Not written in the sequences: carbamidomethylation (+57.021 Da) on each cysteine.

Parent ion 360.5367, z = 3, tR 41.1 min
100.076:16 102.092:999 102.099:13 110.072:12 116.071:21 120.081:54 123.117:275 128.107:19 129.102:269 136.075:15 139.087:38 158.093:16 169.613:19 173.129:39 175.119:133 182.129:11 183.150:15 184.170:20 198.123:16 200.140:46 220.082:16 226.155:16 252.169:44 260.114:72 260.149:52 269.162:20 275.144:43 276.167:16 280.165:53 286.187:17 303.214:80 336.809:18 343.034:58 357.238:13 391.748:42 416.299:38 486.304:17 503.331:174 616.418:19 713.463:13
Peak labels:
175.119 y1
303.214 y2
416.299 y3
503.331 y4
252.169 y4++
616.418 y5
713.463 y6
357.238 y6++
200.140 b2
158.093 y1-NH3
286.187 y2-NH3
486.304 y4-NH3
391.748 y7-H3PO4++
182.129 b2-H2O
269.162 b3-H3PO4
Sequence: AKS[Phospho]PISLKR [99%]
Theoretical neutral mass: 1078.5900 Da; Explained intensity: 24%; Bonds covered: 7 of 8; Taxon: Homo sapiens

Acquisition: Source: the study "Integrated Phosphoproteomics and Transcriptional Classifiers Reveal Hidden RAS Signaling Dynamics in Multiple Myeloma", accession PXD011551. The origin of the sample is Homo sapiens. Sample details: health: multiple myeloma; strain: MM.1S; extract: phosphopeptide enrichment (Fe3+-IMAC). Peptides were generated by digestion with trypsin. Acquired on Q Exactive Plus with HCD.